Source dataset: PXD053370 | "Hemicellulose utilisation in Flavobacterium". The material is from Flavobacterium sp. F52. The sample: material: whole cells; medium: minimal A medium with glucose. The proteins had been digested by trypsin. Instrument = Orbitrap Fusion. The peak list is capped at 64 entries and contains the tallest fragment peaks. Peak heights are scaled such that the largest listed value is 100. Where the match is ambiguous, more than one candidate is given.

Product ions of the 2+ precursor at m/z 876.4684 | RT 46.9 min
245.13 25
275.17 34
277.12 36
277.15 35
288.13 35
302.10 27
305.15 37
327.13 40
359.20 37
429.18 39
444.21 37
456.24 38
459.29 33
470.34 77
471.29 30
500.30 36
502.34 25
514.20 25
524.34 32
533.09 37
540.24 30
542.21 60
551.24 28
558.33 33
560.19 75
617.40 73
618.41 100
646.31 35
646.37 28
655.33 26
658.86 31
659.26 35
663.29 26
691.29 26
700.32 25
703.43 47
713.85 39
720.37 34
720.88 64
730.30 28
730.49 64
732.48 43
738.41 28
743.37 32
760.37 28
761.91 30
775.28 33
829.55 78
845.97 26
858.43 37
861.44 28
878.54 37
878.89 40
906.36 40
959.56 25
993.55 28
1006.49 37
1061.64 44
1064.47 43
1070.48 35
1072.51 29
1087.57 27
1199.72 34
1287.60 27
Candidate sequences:
#1 EFEGDITMVIFPLLK: 90%
PTMs: none | Molecular formula: C83H130N16O23S | Calculated mass: 1750.9215 Da | Mass error: +0.4 ppm | Backbone bonds with an ion: 6 of 14 | Order not fixed by the main ion series: E1-F2, E3-I6, T7-M8, P12-K15
Annotated peaks:
245.13 25 ?
275.17 34 ?
277.12 36 b2
277.15 35 ?
288.13 35 ?
302.10 27 internal-EGD
305.15 37 ?
327.13 40 ?
359.20 37 ?
429.18 39 ?
444.21 37 ?
456.24 38 ?
459.29 33 ?
470.34 77 y4
471.29 30 ?
500.30 36 ?
502.34 25 ?
514.20 25 ?
524.34 32 ?
533.09 37 ?
540.24 30 ?
542.21 60 ?
551.24 28 ?
558.33 33 ?
560.19 75 b5-H2O
617.40 73 y5
618.41 100 ?
646.31 35 ?
646.37 28 ?
655.33 26 ?
658.86 31 ?
659.26 35 ?
663.29 26 ?
691.29 26 b6
700.32 25 ?
703.43 47 ?
713.85 39 ?
720.37 34 ?
720.88 64 ?
730.30 28 ?
730.49 64 y6
732.48 43 ?
738.41 28 y13 2+
743.37 32 ?
760.37 28 ?
761.91 30 ?
775.28 33 ?
829.55 78 y7
845.97 26 ?
858.43 37 ?
861.44 28 ?
878.54 37 ?
878.89 40 ?
906.36 40 ?
959.56 25 ?
993.55 28 ?
1006.49 37 ?
1061.64 44 y9
1064.47 43 ?
1070.48 35 ?
1072.51 29 ?
1087.57 27 ?
1199.72 34 ?
1287.60 27 ?